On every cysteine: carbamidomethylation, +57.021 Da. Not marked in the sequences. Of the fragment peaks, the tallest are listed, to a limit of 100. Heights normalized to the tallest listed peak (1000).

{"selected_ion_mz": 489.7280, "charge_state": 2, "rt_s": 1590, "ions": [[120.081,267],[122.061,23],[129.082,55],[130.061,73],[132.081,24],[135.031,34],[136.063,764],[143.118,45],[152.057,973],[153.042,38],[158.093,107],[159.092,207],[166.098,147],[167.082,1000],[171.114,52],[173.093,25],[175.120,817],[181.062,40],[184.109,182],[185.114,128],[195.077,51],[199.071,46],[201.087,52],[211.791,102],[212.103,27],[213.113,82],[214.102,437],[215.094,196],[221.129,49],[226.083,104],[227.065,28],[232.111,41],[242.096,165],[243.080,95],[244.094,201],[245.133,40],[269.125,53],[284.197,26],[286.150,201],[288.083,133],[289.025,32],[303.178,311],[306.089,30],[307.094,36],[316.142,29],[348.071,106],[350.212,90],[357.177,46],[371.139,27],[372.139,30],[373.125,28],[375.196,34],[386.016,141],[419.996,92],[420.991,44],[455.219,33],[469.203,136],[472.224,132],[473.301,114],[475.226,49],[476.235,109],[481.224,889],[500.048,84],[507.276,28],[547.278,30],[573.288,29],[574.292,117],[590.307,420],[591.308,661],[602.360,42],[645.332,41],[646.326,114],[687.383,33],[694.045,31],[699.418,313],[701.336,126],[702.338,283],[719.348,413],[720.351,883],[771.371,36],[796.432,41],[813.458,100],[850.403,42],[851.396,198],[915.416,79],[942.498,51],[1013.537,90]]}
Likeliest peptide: QMETWQR, probability 98%
Elemental formula: C41H63N13O13S
Explained intensity: 22%
Protein's organism: Brucella abortus
Observed mass: 977.441 Da
Ion assignments: 158.09: y(1)-NH3 | 159.09: immonium W | 175.12: y(1) | 232.11: a(2) | 242.10: b(2)-H2O | 243.08: b(2)-NH3 | 286.15: y(2)-NH3 | 303.18: y(2) | 371.14: b(3)-H2O | 573.29: y(4)-NH3 | 590.31: y(4) | 701.34: y(5)-H2O | 719.35: y(5) | 850.40: y(6)

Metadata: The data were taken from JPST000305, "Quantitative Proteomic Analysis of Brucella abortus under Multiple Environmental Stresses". Species: Brucella abortus. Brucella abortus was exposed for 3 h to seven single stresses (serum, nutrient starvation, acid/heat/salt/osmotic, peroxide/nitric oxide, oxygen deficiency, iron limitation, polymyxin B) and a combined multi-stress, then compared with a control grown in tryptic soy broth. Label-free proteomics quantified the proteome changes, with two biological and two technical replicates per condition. Experimental condition: strain: 104-M; material: cells. Digestion protease: trypsin. Instrument used: Q Exactive.